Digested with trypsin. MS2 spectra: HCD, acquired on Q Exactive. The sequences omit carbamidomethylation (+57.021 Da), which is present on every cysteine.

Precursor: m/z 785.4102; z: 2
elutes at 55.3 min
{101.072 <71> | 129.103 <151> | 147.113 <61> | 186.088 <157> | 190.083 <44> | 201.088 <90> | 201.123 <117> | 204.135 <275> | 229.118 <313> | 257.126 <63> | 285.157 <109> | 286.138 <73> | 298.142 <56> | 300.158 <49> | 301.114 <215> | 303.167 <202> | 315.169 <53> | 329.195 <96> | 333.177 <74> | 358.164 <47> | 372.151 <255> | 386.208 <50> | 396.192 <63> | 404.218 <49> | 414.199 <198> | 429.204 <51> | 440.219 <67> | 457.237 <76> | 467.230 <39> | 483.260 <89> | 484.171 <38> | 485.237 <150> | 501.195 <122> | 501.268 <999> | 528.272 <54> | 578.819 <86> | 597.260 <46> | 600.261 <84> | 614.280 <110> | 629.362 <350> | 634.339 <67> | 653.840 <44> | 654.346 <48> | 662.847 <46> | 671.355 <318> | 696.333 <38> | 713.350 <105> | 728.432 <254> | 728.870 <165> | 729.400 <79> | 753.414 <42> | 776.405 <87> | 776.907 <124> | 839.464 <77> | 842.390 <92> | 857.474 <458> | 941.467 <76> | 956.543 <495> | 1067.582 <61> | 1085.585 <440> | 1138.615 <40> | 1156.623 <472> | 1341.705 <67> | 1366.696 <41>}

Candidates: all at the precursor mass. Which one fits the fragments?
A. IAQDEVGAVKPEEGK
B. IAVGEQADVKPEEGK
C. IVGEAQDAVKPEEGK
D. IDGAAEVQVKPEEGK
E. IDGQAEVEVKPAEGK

E, IDGQAEVEVKPAEGK. For the b and y ions, the match counts are 7 for A, 5 for B, 7 for C, 9 for D and 24 for E.

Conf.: confident
Ion assignments:
101.07: immonium Q
129.10: y1-H2O
147.11: y1
186.09: internal GQ
201.09: internal AE
201.12: a2
204.14: y2
229.12: b2
257.13: internal GQA
286.14: b3
298.14: internal PAE
300.16: internal AEV
301.11: internal DGQ
315.17: y3-H2O
333.18: y3
358.16: internal EVE
372.15: internal DGQA
386.21: y4-H2O
396.19: b4-H2O
404.22: y4
414.20: b4
467.23: b5-H2O
483.26: y5-H2O
485.24: b5
501.27: y5
578.82: y11++
614.28: b6
629.36: y6
662.85: y13-NH3++
671.36: y13++
713.35: b7
728.43: y7
728.87: y14++
776.41: p-H2O++
776.91: p-H2O++ isotope
839.46: y8-H2O
842.39: b8
857.47: y8
941.47: b9
956.54: y9
1067.58: y10-H2O
1085.59: y10
1138.62: y11-H2O
1156.62: y11
1341.71: y13
1366.70: b13